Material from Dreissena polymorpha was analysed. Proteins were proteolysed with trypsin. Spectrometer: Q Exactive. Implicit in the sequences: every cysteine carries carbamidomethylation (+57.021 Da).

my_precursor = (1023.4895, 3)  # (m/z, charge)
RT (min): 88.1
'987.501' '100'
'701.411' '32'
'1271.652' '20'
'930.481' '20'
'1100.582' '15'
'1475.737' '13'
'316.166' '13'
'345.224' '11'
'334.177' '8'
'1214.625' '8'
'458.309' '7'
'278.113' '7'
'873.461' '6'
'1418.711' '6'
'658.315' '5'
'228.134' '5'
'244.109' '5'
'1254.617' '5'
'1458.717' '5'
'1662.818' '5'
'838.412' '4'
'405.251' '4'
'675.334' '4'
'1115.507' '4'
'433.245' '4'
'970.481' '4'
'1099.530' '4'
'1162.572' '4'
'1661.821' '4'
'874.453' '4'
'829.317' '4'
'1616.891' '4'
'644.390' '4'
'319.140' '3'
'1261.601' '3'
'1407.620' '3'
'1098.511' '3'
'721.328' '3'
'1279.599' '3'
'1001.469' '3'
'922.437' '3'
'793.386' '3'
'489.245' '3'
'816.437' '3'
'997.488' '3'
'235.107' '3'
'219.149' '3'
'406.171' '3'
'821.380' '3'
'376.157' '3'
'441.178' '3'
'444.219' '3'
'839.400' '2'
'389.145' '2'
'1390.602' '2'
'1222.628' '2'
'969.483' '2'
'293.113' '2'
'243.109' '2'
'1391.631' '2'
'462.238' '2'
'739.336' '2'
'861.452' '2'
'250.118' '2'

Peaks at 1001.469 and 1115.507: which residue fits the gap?
gap=114.038; residue=asparagine (N); residue mass=114.043

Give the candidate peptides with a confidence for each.
VSFVQNYYNYEWGFGNIGGGDGWLGLR
Confidence: 0.90
Alternative assignments: n/a

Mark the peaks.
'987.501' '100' y10
'701.411' '32' y6
'1271.652' '20' y13
'930.481' '20' y9
'1100.582' '15' y11
'1475.737' '13' y15
'316.166' '13' b3-H2O
'345.224' '11' y3
'334.177' '8' b3
'1214.625' '8' y12
'458.309' '7' y4
'278.113' '7' int. NY
'873.461' '6' y8
'1418.711' '6' y14
'658.315' '5' b6-NH3
'228.134' '5' int. VQ
'244.109' '5' int. WG
'1254.617' '5' y13-NH3
'1458.717' '5' y15-NH3
'1662.818' '5' y16 isotope
'838.412' '4' b7
'405.251' '4' a4
'675.334' '4' n/a
'1115.507' '4' b9
'433.245' '4' b4
'970.481' '4' y10-NH3
'1099.530' '4' n/a
'1162.572' '4' n/a
'1661.821' '4' y16
'874.453' '4' n/a
'829.317' '4' n/a
'1616.891' '4' n/a
'644.390' '4' y5
'319.140' '3' int. FGN
'1261.601' '3' n/a
'1407.620' '3' b11
'1098.511' '3' n/a
'721.328' '3' n/a
'1279.599' '3' n/a
'1001.469' '3' b8
'922.437' '3' n/a
'793.386' '3' n/a
'489.245' '3' int. FVQN
'816.437' '3' y7
'997.488' '3' n/a
'235.107' '3' int. SF
'219.149' '3' n/a
'406.171' '3' int. QNY
'821.380' '3' b7-NH3
'376.157' '3' n/a
'441.178' '3' int. NYY
'444.219' '3' n/a
'839.400' '2' n/a
'389.145' '2' n/a
'1390.602' '2' b11-NH3
'1222.628' '2' n/a
'969.483' '2' y10-H2O
'293.113' '2' int. YE
'243.109' '2' int. QN
'1391.631' '2' n/a
'462.238' '2' int. SFVQ
'739.336' '2' n/a
'861.452' '2' n/a
'250.118' '2' int. NY-CO

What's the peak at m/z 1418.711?
The peak at m/z 1418.711 is assigned to y14, which represents the last 14 residues (FGNIGGGDGWLGLR), charge 1+.